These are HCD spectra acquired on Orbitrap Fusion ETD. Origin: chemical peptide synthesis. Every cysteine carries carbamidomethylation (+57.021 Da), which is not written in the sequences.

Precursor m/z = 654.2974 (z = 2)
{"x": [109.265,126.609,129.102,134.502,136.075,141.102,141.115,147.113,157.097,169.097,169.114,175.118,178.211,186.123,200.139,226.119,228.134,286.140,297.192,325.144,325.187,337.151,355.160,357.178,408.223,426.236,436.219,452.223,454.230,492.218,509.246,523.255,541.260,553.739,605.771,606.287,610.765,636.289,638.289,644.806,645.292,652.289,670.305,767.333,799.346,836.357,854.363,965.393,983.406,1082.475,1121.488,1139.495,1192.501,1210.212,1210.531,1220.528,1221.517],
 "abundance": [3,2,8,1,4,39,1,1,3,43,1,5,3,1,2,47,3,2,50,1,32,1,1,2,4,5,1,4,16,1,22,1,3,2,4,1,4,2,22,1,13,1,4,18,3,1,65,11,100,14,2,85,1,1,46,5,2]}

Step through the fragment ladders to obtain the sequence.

Precursor m/z 654.2974 at 2+ works out to 1306.580 Da neutral mass.

y series read C-terminus first; origin at water plus a proton (19.018):
y1 175.118: +156.100 = R
y 452.223: +277.105 = possibly N + Y (order not shown)
y 509.246: +57.023 = G
y 638.289: +129.043 = E
y 767.333: +129.044 = E
y 854.363: +87.030 = S
y 983.406: +129.043 = E
y 1082.475: +99.069 = V
y 1139.495: +57.020 = G
y 1210.531: +71.036 = A
Remainder from the last y ion to MH+: 97.06 = P

b series, read from the N-terminus, starting from a proton (1.007):
b2 169.097: +168.090 = possibly A + P (order not shown)
b3 226.119: +57.022 = G
b4 325.187: +99.068 = V
b5 454.230: +129.043 = E
b6 541.260: +87.030 = S
b7 670.305: +129.045 = E
b8 799.346: +129.041 = E

That gives PAGVESEEG(277.105 Da)R; these steps do not settle the rest.

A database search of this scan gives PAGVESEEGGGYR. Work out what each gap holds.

GGY accounts for the 277.105 gap (calc. 277.106).
Whole peptide: calculated 1306.579 Da, measured 1306.580.

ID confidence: almost certain
Fragment matches: 129.102 -> int(GV-CO); 136.075 -> imm. Y; 141.102 -> a2; 157.097 -> int(GV); 169.097 -> b2; 175.118 -> y1; 226.119 -> b3; 228.134 -> int(AGV); 286.140 -> int(GVE); 297.192 -> a4; 325.187 -> b4; 357.178 -> int(AGVE); 426.236 -> a5; 436.219 -> b5-H2O; 452.223 -> y4; 454.230 -> b5; 509.246 -> y5; 523.255 -> b6-H2O; 541.260 -> b6; 605.771 -> y12^2+; 638.289 -> y6; 645.292 -> precursor-H2O^2+; 652.289 -> b7-H2O; 670.305 -> b7; 767.333 -> y7; 799.346 -> b8; 836.357 -> y8-H2O; 854.363 -> y8; 965.393 -> y9-H2O; 983.406 -> y9; 1082.475 -> y10; 1121.488 -> y11-H2O; 1139.495 -> y11; 1210.531 -> y12